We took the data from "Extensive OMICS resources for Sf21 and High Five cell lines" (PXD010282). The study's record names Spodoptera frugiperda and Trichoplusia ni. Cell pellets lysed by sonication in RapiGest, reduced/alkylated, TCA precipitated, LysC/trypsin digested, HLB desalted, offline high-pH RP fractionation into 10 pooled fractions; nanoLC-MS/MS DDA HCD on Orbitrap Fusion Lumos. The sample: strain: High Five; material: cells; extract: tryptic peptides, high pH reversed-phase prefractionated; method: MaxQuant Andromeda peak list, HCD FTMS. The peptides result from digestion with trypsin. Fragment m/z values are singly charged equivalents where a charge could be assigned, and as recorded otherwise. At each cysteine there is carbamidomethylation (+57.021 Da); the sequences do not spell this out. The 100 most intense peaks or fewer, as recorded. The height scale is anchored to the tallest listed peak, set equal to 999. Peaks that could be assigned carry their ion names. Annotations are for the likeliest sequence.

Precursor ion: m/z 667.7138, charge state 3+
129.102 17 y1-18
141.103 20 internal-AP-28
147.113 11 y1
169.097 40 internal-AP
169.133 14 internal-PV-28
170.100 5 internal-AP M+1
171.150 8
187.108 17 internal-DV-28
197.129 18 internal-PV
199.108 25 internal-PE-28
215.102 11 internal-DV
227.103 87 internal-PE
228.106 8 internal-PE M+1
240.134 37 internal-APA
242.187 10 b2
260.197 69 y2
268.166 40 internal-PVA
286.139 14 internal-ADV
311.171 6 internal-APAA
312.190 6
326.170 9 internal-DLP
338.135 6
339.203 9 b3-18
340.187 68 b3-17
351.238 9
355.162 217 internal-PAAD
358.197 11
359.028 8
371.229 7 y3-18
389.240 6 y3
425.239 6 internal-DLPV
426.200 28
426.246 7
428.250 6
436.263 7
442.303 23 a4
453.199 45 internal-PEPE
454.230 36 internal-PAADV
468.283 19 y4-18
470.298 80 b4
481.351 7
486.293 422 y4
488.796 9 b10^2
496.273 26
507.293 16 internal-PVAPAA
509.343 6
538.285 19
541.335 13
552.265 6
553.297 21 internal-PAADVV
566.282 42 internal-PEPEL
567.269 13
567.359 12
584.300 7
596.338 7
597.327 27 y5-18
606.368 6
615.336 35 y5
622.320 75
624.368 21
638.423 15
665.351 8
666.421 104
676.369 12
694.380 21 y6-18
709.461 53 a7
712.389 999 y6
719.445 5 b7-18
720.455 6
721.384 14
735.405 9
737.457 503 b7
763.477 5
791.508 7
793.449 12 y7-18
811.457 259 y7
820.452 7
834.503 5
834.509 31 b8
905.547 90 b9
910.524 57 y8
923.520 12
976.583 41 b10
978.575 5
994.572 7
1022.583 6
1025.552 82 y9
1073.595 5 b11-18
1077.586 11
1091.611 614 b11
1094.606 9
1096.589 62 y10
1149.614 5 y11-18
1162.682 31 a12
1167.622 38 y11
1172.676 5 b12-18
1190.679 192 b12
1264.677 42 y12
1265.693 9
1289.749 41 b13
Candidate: KIDLPVAPAADVVPEPELK, probability 99%
Formula: C92H153N21O28
Calculated mass: 2000.1194 Da
Share of listed intensity explained: 89%
Bonds covered: 14 of 18
Source protein: Neurofilament heavy polypeptide-like (LOC113499990, A0A7E5W7G3)
Location: 182-200
Protein's organism: Trichoplusia ni
Residues the ladder does not order: K1-I2, D3-L4, P5-A7